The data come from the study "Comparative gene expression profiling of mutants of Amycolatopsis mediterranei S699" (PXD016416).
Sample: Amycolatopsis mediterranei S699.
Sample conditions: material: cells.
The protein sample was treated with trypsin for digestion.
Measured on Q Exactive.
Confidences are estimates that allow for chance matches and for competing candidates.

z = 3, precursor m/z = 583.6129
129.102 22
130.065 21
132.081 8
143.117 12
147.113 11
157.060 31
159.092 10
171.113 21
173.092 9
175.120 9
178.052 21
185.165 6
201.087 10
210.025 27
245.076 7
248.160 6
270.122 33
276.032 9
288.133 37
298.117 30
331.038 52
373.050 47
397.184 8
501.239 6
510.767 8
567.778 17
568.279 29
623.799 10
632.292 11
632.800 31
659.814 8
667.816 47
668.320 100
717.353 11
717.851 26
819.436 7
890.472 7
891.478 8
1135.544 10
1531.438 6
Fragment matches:
147.113	y1 +K
248.160	y2 +T
819.436	y7
890.472	y8 +A
567.778	y10²⁺ +DE
632.292	y11²⁺ +E
667.816	y12²⁺ +A
717.353	y13²⁺ +V
129.102	y1-H2O
623.799	y11-NH3²⁺
298.117	b2-H2O
397.184	b3-H2O
288.133	a2
159.092	immonium W
Peptide: EWVAEDEAGRPNFTK (99%)
PTMs: none
Monoisotopic mass: 1747.8166 Da
Backbone bonds with an ion: 8 of 14
Protein: Ketol-acid reductoisomerase (NADP(+)) (ilvC, A0A9R0NT84)
Protein positions: 291-305
Order not fixed by the main ion series: E1-W2, D6-E7, G9-F13